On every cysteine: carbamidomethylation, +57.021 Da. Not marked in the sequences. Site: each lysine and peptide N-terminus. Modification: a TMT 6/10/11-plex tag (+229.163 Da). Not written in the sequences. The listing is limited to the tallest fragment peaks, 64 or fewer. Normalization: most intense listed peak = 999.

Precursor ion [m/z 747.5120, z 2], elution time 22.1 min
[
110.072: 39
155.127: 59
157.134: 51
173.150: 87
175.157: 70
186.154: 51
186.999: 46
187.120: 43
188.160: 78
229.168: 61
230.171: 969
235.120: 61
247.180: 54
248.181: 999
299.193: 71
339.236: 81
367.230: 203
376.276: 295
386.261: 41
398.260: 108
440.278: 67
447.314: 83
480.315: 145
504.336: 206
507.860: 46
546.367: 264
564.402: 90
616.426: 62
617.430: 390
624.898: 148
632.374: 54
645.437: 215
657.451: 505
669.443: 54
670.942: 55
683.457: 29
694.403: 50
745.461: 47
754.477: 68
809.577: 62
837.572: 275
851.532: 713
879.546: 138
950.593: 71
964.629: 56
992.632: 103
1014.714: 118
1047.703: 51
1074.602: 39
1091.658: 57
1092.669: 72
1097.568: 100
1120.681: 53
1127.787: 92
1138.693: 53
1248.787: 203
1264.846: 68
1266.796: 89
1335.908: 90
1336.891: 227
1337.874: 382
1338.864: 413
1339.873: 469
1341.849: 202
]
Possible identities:
1. HLKPLAK, probability 0.95
Modifications: only the fixed ones
Theoretical neutral mass: 1493.0062 Da
Intensity explained: 30%
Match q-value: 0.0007
From protein: Thyroxine-binding globulin (SERPINA7, P05543)
Neutral mass: 1493.009 Da
Order not fixed by the main ion series: P4-L5
Assignments:
110.072,immonium H
230.171,whole tag
339.236,a1+
367.230,b1+
376.276,y1+
447.314,y2+
480.315,b2+
507.860,y5++
564.402,y6++
657.451,y4+
809.577,a3+
837.572,b3+
1014.714,y5+
1047.703,b5+
1127.787,y6+

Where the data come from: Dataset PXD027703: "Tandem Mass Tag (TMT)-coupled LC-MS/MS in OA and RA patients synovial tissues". The sample was prepared from Homo sapiens. Sample conditions: run type: fraction series; material: synovial tissue; mixed groups: rheumatoid arthritis pools and osteoarthritis pools; extract: high pH reversed-phase peptide fraction. Enzyme used for proteolysis: trypsin. MS instrument: Q Exactive | fragmentation: HCD.